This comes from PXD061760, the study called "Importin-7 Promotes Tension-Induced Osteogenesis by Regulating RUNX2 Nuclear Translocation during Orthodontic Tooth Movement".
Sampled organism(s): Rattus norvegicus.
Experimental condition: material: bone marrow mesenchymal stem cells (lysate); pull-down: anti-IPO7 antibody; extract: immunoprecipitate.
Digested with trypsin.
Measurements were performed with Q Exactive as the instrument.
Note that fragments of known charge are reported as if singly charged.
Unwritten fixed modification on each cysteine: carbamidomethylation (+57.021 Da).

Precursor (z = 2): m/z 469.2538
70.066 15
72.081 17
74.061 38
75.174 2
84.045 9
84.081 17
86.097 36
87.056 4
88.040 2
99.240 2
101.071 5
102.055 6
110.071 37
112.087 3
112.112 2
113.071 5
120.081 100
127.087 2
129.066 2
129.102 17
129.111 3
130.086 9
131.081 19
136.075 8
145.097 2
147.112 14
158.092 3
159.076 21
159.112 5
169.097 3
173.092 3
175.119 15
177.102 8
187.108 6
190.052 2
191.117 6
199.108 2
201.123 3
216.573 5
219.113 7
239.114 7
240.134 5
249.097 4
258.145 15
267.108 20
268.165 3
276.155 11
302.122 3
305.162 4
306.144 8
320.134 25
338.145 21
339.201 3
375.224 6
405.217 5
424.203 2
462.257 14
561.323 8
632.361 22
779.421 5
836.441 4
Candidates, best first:
- TGFAVSVEK, 0.99
Elemental formula: C42H68N10O14 | Monoisotopic mass: 936.4916 Da | Precursor error: +1.5 ppm | Intensity explained: 58% | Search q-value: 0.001 | Organism: Rattus norvegicus | Precursor neutral mass: 936.493 Da | Order not fixed by the main ion series: T1-G2
Fragment assignments: Imm-V at 72.081 | a1 at 74.061 | Imm-E-H2O at 84.045 | Imm-K-NH3 at 84.081 | Imm-E at 102.055 | Imm-F at 120.081 | y1-H2O at 129.102 | y1-NH3 at 130.086 | a2 at 131.081 | y1 at 147.112 | b2 at 159.076 | internal VS-CO at 159.112 | internal VS-H2O at 169.097 | internal VS at 187.108 | internal FA-CO at 191.117 | internal FA at 219.113 | y2-H2O at 258.145 | y2 at 276.155 | b3 at 306.144 | y3 at 375.224 | y4 at 462.257 | y5 at 561.323 | y6 at 632.361 | y7 at 779.421